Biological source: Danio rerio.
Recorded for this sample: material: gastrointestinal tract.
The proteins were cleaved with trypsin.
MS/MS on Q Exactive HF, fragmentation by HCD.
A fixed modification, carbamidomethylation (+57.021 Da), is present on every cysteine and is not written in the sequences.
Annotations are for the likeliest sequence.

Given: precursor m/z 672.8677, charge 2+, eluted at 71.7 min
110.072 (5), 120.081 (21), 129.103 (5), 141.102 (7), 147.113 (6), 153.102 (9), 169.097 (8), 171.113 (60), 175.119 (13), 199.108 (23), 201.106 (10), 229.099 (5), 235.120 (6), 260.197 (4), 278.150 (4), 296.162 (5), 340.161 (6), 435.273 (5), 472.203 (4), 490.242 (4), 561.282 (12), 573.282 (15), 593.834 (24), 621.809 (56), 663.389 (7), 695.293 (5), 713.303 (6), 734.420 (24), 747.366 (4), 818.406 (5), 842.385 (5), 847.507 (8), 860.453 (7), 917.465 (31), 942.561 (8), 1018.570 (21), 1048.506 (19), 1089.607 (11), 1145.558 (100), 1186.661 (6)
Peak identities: 175.119 [y1 +R], 435.273 [y3 +LF], 663.389 [y5 +LD], 734.420 [y6 +A], 847.507 [y7 +I], 1018.570 [y9 +GN], 1089.607 [y10 +A], 1186.661 [y11 +P], 593.834 [y11++], 340.161 [internal-PAGN], 120.081 [imm(F)]
Match: GTPAGNIALDLFR (99%)
Mods: none | Formula: C60H97N17O18 | Calculated mass: 1343.7197 Da | Error: +0.8 ppm | Matched intensity: 25% | Protein match: Transthyretin (ttr, B8JLL8) | Residues: 44-56 | Species: Danio rerio | Order taken from the database: G1-T2, G5-N6, L9-D10, L11-F12